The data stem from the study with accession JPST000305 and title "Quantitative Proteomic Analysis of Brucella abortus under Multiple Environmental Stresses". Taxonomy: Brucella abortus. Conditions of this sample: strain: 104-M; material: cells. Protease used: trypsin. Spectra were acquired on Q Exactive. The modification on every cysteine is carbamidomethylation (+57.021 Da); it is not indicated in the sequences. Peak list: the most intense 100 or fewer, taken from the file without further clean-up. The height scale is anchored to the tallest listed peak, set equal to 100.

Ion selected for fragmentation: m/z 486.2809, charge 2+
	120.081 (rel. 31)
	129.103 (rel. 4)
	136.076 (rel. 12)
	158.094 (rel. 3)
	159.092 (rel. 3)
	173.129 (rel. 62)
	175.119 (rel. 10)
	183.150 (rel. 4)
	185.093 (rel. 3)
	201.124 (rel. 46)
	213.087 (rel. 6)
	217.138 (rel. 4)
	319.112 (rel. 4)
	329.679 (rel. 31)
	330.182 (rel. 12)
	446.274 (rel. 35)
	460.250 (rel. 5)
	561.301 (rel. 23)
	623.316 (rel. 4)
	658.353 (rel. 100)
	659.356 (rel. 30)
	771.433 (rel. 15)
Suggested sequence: SLLPDLTGR, 99%
Elemental formula: C42H74N12O14 | Error: +2.6 ppm | Explained intensity: 84% | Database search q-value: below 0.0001 | Organism: Brucella abortus
Fragment matches: [(158.094, "y(1)-NH3"), (173.129, "a(2)"), (175.119, "y(1)"), (185.093, "internal-PD-CO"), (201.124, "b(2)"), (213.087, "internal-PD"), (329.679, "y(6) 2+"), (330.182, "y(6) 2+ M+1"), (446.274, "y(4)"), (561.301, "y(5)"), (658.353, "y(6)"), (659.356, "y(6) M+1"), (771.433, "y(7)")]